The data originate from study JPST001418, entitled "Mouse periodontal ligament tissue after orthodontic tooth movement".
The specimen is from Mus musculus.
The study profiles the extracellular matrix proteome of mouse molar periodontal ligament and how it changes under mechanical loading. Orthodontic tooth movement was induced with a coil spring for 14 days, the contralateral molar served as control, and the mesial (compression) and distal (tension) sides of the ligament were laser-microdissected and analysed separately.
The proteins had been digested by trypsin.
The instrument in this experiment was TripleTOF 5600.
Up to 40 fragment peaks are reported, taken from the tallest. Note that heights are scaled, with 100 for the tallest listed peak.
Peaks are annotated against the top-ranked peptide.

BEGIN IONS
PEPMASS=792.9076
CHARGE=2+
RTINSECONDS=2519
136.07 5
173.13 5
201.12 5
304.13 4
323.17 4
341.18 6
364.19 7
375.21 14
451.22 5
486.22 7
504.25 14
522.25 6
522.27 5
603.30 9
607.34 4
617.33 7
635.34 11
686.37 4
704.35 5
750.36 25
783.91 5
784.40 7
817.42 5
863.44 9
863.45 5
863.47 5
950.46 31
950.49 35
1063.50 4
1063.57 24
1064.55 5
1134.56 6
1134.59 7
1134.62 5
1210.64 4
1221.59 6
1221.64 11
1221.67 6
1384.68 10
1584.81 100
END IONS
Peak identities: 136.07 -> Y immonium, 173.13 -> a2, 201.12 -> b2, 364.19 -> b3, 375.21 -> y3, 451.22 -> b4, 504.25 -> b5-18, 522.25 -> b5, 603.30 -> y5, 617.33 -> b6-18, 635.34 -> b6, 704.35 -> b7-18, 750.36 -> y6, 783.91 -> parent-18^2, 784.40 -> parent-17^2, 863.44 -> y7, 950.49 -> y8, 1063.57 -> y9, 1134.59 -> y10, 1221.64 -> y11, 1384.68 -> y12, 1584.81 -> parent
Interpretation: SLYSAISLFNNPMK - secure
Chemical formula: C72H113N17O21S | Precursor mass error: -0.7 ppm | Matched intensity: 74% | Species: Mus musculus | Residues the ladder does not order: S1-L2, P12-K14